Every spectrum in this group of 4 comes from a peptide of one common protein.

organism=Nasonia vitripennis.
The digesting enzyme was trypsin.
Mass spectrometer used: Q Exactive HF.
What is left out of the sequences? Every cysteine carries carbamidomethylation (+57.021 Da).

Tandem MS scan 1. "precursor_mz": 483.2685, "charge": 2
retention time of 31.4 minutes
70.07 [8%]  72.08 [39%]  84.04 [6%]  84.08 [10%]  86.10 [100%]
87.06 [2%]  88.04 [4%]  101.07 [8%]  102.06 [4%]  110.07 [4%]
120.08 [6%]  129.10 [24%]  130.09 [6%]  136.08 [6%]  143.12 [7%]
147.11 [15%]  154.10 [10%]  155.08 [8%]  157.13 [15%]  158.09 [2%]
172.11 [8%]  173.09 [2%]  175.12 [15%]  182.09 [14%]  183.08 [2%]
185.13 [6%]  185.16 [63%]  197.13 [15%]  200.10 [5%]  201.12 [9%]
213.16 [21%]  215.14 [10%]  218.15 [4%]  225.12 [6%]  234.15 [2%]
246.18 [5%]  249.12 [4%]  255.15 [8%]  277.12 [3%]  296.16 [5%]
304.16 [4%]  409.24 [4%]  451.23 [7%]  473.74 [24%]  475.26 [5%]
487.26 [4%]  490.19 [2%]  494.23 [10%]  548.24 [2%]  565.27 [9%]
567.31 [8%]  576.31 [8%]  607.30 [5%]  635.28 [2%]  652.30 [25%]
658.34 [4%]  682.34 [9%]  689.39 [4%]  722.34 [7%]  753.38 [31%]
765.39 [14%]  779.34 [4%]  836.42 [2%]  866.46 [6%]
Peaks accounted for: 147.11: y1 +K, 246.18: y2 +V, 409.24: y3 +Y, 567.31: y5 +GT, 682.34: y6 +D, 753.38: y7 +A, 866.46: y8 +L, 213.16: b2 +VL, 129.10: y1-H2O, 130.09: y1-NH3, 185.16: a2, 157.13: int. LA-CO, 185.13: int. LA, 72.08: imm. V, 84.08: imm. K-NH3, 86.10: imm. L/I, 88.04: imm. D, 136.08: imm. Y
Peptide call: VLADGTYVK
How sure: very high
Other possibilities: none

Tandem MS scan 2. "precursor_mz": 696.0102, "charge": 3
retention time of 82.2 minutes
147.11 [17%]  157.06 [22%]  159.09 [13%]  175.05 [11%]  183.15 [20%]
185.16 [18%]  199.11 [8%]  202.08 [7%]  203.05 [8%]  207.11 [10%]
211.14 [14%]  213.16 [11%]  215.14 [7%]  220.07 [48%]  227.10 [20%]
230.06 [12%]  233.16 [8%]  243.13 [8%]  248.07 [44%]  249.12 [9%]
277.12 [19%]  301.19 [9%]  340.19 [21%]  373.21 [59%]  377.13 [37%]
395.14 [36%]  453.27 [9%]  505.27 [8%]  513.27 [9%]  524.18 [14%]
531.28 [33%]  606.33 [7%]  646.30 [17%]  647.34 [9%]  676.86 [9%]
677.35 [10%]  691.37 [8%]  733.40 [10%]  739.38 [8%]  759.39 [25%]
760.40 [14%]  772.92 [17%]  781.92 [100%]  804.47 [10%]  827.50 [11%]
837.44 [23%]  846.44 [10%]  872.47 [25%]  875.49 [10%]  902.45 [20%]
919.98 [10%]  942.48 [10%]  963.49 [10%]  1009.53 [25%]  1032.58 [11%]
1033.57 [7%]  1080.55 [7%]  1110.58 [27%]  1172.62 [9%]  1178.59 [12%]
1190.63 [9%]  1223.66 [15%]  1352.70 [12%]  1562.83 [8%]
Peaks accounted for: 147.11: y1 +K, 373.21: y3 +PE, 531.28: y5 +GT, 646.30: y6 +D, 759.39: y7 +L, 872.47: y8 +L, 1009.53: y9 +H, 505.27: y9 2+, 1110.58: y10 +T, 1223.66: y11 +L, 1352.70: y12 +E, 676.86: y12 2+, 733.40: y13 2+ +L, 1562.83: y14 +P, 781.92: y14 2+, 846.44: y15 2+ +E, 919.98: y16 2+ +F, 963.49: y17 2+ +S, 248.07: b2 +CS, 395.14: b3 +F, 524.18: b4 +E, 513.27: y5-H2O, 772.92: y14-H2O 2+, 837.44: y15-H2O 2+, 230.06: b2-H2O, 377.13: b3-H2O, 220.07: a2, 183.15: int. PL-CO, 199.11: int. TP, 211.14: int. PL, 215.14: int. LT, 227.10: int. EP, 243.13: int. LE, 249.12: int. FE-CO, 277.12: int. FE, 340.19: int. EPL, 691.37: int. PLELTH, 677.35: y12 2+ iso1
Peptide call: CSFEPLELTHLLDGTPEK
How sure: very high
Other possibilities: none

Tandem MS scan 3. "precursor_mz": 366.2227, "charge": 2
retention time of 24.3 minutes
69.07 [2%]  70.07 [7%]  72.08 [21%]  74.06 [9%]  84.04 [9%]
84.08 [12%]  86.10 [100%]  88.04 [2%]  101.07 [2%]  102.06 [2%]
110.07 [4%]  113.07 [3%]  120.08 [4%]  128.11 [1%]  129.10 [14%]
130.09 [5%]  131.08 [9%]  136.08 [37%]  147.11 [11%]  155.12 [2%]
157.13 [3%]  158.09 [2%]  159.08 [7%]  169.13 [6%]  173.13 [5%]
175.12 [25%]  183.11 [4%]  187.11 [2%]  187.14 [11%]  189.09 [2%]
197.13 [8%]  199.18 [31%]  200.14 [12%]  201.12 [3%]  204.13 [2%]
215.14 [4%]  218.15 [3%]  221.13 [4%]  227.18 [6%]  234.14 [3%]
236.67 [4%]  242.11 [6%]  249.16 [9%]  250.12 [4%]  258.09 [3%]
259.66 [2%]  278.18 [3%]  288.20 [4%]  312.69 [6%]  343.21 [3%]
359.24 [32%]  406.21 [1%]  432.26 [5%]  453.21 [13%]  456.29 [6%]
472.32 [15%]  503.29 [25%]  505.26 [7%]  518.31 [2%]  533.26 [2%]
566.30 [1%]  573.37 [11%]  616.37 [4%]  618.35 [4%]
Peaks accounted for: 175.12: y1 +R, 288.20: y2 +I, 359.24: y3 +A, 472.32: y4 +I, 236.67: y4 2+, 573.37: y5 +T, 159.08: b2 +AS, 158.09: y1-NH3, 278.18: y5-H2O 2+, 242.11: b3-H2O, 131.08: a2, 74.06: imm. T, 86.10: imm. L/I
Peptide call: ASTIAIR
How sure: very high
Other possibilities: none

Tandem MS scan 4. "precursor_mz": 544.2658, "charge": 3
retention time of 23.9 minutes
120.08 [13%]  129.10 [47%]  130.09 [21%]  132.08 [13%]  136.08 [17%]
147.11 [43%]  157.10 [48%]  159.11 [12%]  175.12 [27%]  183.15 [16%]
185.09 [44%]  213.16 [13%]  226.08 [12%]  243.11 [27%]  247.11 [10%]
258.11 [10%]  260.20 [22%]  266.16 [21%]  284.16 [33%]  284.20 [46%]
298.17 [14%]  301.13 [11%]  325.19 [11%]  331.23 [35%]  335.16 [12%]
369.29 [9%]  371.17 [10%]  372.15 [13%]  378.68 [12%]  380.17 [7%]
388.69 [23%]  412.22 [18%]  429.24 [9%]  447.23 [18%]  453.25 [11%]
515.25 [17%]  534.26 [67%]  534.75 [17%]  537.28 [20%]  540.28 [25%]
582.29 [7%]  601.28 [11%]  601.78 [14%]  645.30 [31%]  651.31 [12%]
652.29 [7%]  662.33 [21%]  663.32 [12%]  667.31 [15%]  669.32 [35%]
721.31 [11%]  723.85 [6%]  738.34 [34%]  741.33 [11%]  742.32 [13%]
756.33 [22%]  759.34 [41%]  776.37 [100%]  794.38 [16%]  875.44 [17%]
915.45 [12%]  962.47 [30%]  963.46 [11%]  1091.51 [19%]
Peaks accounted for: 147.11: y1 +K, 447.23: y3 +YH, 534.26: y4 +S, 662.33: y5 +Q, 776.37: y6 +N, 388.69: y6 2+, 875.44: y7 +V, 962.47: y8 +S, 1091.51: y9 +E, 667.31: y11 2+ +NQ, 723.85: y12 2+ +L, 515.25: y13 3+ +P, 185.09: b2 +SP, 298.17: b3 +L, 412.22: b4 +N, 540.28: b5 +Q, 669.32: b6 +E, 129.10: y1-H2O, 130.09: y1-NH3, 266.16: y2-H2O, 645.30: y5-NH3, 759.34: y6-NH3, 380.17: y6-NH3 2+, 601.28: y10-H2O 2+, 601.78: y10-NH3 2+, 651.31: b6-H2O, 652.29: b6-NH3, 738.34: b7-H2O, 157.10: a2, 243.11: int. NQ, 258.11: int. QE, 301.13: int. YH, 325.19: int. PLN, 372.15: int. NQE, 453.25: int. PLNQ, 582.29: int. PLNQE, 136.08: imm. Y
Peptide call: SPLNQESVNQSYHK
How sure: high
Other possibilities: none

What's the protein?
Acyl-coenzyme A oxidase (A0A7M7G294).

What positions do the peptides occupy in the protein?
CSFEPLELTHLLDGTPEK (33-50), VLADGTYVK (288-296), ASTIAIR (325-331), SPLNQESVNQSYHK (662-675).

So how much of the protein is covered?
covered=48; length=685 residues; coverage=7%